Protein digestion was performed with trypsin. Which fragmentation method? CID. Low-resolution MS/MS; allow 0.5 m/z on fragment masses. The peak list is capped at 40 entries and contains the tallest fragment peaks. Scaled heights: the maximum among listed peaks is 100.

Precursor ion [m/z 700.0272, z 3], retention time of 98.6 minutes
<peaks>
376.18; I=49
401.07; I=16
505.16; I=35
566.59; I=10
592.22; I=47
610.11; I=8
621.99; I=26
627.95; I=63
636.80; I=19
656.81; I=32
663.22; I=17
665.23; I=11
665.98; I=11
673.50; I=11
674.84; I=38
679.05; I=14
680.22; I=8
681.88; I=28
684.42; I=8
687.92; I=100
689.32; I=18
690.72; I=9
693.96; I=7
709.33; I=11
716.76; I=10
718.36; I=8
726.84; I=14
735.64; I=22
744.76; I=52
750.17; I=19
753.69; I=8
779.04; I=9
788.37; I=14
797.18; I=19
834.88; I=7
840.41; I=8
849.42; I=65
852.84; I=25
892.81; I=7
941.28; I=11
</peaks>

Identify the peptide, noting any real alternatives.
(ac)-SSPSPPAPVAC(cam)AAISASEK(tmt) 99%

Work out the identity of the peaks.
376.18 y1, 401.07 b4, 505.16 y2, 592.22 y3, 663.22 y4, 674.84 b14²⁺, 693.96 precursor-H2O³⁺, 709.33 b15-H2O²⁺, 716.76 y12²⁺, 718.36 b15²⁺, 744.76 b16-H2O²⁺, 750.17 y5, 753.69 b16²⁺, 788.37 b17-H2O²⁺, 797.18 b17²⁺, 840.41 y15-H2O²⁺, 849.42 y15²⁺, 852.84 b18-H2O²⁺, 892.81 y16²⁺, 941.28 y17²⁺

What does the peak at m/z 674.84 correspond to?
The ion at m/z 674.84 is b14²⁺, corresponding to the first 14 residues (SSPSPPAPVACAAI), charge 2+.

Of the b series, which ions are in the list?
b4, b14, b15, b16 and b17.

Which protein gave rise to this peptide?
Serine/threonine-protein phosphatase 2A 56 kDa regulatory subunit alpha isoform (Ppp2r5a, Q6PD03), residues 2 to 20.